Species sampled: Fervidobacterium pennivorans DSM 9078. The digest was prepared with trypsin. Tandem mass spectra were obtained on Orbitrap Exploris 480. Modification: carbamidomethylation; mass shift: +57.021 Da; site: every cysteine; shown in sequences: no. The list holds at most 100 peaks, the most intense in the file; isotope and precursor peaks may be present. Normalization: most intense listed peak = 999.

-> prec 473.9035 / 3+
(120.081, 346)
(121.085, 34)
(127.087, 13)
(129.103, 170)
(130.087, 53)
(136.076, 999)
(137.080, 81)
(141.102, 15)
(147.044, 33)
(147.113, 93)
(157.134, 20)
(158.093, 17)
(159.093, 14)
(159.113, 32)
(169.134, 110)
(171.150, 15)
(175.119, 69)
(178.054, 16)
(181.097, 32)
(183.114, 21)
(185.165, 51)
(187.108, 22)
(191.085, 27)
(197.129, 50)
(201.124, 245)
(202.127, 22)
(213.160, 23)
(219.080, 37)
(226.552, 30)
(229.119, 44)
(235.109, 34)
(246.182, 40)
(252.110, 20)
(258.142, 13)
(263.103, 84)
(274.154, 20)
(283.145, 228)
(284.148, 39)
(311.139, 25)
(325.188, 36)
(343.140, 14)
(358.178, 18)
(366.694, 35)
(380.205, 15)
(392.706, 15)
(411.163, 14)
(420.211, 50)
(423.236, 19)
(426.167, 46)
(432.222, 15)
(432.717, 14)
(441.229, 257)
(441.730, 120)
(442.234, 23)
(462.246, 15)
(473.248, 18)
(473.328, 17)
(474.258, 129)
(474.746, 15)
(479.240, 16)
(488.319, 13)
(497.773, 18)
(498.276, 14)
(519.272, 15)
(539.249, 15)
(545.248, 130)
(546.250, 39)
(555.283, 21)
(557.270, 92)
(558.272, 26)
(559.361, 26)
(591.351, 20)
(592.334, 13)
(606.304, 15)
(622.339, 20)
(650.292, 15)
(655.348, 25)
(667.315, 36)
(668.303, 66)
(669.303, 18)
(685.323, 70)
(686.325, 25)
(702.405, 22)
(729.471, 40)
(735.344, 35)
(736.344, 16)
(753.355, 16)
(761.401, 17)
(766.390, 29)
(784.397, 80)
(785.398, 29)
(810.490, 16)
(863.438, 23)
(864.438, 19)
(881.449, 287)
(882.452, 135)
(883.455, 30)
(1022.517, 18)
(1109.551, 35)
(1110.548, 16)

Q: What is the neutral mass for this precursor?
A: 1418.689 Da, from (m/z − 1.00728) × 3.

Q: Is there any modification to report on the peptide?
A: No reportable modification.

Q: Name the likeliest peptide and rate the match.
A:
* YFDIPVQHGSEK | 99%

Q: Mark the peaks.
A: 120.08: imm F; 121.09: imm F iso1; 129.10: y1-H2O; 130.09: y1-NH3; 136.08: imm Y; 137.08: imm Y iso1; 147.11: y1; 169.13: internal-PV-CO; 197.13: internal-PV; 201.12: internal-DI-CO; 202.13: internal-DI-CO iso1; 229.12: internal-DI; 235.11: internal-FD-CO; 258.14: y2-H2O; 263.10: internal-FD; 283.15: a2; 284.15: a2 iso1; 311.14: b2; 325.19: internal-PVQ; 392.71: y7^2; 411.16: internal-HGSE; 420.21: y4; 426.17: b3; 432.22: y8-H2O^2; 432.72: y8-NH3^2; 441.23: y8^2; 441.73: y8^2 iso1; 442.23: y8^2 iso2; 462.25: internal-PVQH; 497.77: y9^2; 498.28: y9^2 iso1; 519.27: internal-PVQHG; 539.25: b4; 555.28: y10^2; 557.27: y5; 558.27: y5 iso1; 606.30: internal-PVQHGS; 667.32: y6-H2O; 668.30: y6-NH3; 669.30: y6-NH3 iso1; 685.32: y6; 686.33: y6 iso1; 766.39: y7-H2O; 784.40: y7; 785.40: y7 iso1; 863.44: b7; 864.44: b7 iso1; 881.45: y8; 882.45: y8 iso1; 883.46: y8 iso2; 1109.55: y10; 1110.55: y10 iso1

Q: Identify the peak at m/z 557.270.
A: The signal at m/z 557.270 corresponds to y5, namely the last 5 residues (HGSEK), charge 1+.

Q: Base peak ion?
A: Peak at m/z 136.076, assigned imm Y: the immonium ion of tyrosine.

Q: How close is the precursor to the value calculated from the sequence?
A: The theoretical m/z is 473.9016, which gives an error of +4.0 ppm.